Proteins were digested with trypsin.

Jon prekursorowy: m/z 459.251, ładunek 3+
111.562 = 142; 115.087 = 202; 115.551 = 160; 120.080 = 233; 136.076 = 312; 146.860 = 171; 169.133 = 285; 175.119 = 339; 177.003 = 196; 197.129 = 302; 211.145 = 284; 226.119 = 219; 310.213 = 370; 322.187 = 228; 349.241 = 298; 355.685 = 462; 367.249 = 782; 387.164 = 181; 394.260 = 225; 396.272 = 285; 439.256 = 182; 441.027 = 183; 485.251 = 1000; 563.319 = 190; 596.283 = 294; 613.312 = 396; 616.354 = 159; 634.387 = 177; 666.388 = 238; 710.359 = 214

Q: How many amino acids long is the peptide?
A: Its length is 11 residues.

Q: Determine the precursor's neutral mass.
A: (m/z − 1.00728) × 3 = 1374.731 Da.

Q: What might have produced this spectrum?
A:
- IPVIENPQYFR 0.99

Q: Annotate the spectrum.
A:
mz,ion
175.12,y(1)
322.19,y(2)
485.25,y(3)
613.31,y(4)
710.36,y(5)
355.69,y(5)^2
211.15,b(2)
310.21,b(3)
666.39,b(6)
596.28,y(4)-NH3
169.13,internal PV-CO
197.13,internal PV
226.12,internal PQ
439.26,internal PVIE
120.08,Imm-F
136.08,Imm-Y

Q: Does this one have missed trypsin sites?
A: Missed sites: 0.

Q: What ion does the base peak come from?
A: m/z 485.251 is identified as y(3), representing the last 3 residues (YFR), charge 1+.